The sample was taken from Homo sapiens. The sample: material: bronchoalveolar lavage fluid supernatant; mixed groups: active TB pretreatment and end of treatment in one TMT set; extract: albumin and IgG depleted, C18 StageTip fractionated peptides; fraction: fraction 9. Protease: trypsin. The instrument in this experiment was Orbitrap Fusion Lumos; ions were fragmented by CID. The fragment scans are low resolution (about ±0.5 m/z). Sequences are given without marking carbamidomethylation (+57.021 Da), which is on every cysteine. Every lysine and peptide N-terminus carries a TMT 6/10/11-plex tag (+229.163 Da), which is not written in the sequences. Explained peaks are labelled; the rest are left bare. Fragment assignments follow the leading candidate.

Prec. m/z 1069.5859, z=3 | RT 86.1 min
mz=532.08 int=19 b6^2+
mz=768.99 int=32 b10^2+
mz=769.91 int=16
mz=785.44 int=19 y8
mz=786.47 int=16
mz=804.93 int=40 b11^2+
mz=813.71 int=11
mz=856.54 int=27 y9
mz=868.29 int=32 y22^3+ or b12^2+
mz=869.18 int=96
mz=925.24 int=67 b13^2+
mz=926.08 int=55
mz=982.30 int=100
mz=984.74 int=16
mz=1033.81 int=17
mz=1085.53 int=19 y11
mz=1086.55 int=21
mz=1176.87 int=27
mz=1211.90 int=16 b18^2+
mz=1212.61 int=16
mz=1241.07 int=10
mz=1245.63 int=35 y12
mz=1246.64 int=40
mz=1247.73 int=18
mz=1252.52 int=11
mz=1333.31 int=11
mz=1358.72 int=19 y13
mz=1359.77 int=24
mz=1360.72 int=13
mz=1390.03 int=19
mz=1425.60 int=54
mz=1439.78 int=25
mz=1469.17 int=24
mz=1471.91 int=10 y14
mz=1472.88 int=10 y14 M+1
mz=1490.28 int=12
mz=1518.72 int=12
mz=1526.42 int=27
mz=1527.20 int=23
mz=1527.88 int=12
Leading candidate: TAGFVKPFTEAQLLCTQAGGQLASPR (strong)
Modifications: only the fixed ones
Elemental formula: C137[13C]8H234N36[15N]2O41S
Mass error: +1.1 ppm
Matched intensity: 32%
Bond coverage: 9 of 25
Species: Homo sapiens
Order not fixed by the main ion series: T1-K6, P7-E10, T16-Q17, G19-R26